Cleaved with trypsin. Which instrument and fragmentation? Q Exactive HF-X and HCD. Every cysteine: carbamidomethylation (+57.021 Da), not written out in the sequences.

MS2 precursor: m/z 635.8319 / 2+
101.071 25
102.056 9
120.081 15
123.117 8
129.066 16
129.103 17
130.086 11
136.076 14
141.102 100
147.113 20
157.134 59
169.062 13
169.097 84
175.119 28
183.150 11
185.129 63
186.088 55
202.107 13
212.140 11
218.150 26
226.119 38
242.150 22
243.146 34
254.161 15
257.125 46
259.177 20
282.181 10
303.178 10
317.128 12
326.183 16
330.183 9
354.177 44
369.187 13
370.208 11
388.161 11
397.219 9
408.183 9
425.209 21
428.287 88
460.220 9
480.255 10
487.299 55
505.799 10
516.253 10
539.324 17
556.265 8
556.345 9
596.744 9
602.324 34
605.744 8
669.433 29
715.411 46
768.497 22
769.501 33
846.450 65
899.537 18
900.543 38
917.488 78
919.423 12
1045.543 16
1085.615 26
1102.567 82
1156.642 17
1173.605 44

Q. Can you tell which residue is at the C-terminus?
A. Arginine, symbol R.

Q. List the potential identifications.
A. PAGQAMLDALQR [99%]

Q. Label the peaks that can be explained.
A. [(175.119, "y1 +R"), (303.178, "y2 +Q"), (487.299, "y4 +AL"), (602.324, "y5 +D"), (715.411, "y6 +L"), (846.450, "y7 +M"), (917.488, "y8 +A"), (1045.543, "y9 +Q"), (1102.567, "y10 +G"), (1173.605, "y11 +A"), (169.097, "b2 +PA"), (226.119, "b3 +G"), (354.177, "b4 +Q"), (141.102, "a2"), (326.183, "a4"), (129.066, "int AG"), (186.088, "int GQ"), (257.125, "int AGQ"), (101.071, "imm. Q")]
Further peaks fit a co-eluting peptide: IAGQMVLQPIAK, charge 2, m/z 634.87; its peaks: y1 147.113, b2 185.129, y2 218.150, b3 242.150, b4 370.208, y4 428.287, y5 556.345, y6 669.433, y7 768.497, y8 899.537